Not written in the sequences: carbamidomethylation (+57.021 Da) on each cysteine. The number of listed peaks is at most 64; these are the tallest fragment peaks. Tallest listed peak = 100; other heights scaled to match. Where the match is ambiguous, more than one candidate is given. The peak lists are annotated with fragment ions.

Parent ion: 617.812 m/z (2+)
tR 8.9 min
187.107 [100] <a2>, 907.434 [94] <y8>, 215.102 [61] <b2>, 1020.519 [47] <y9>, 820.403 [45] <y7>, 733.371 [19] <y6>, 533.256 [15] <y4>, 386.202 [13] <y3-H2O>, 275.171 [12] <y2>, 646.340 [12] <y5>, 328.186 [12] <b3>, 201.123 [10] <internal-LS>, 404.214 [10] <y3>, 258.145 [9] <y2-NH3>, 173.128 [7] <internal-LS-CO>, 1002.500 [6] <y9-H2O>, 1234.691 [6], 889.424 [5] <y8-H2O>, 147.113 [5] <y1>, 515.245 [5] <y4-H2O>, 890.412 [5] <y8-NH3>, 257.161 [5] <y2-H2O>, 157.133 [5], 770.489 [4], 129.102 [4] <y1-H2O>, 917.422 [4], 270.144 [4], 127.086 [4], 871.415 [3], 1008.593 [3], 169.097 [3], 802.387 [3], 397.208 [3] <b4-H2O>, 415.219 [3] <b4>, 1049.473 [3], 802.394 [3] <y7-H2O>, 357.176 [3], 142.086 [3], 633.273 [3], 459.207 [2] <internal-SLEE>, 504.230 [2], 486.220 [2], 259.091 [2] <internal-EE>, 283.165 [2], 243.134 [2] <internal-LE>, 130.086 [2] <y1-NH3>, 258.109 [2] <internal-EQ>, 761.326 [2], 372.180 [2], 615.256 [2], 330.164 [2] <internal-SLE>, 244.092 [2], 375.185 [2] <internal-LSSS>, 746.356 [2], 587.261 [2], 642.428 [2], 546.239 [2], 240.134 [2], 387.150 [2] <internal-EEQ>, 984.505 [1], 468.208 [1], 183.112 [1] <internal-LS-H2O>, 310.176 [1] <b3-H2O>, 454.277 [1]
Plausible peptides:
#1 DVLSSSLEEQK	99%
Elemental formula: C51H87N13O22 | Calculated monoisotopic mass: 1233.6089 Da | Bonds covered: 9 of 10

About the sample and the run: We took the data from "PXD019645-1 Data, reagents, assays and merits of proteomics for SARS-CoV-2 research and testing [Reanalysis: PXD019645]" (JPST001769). enzyme=trypsin. The experiment used Orbitrap Fusion Lumos as its mass spectrometer.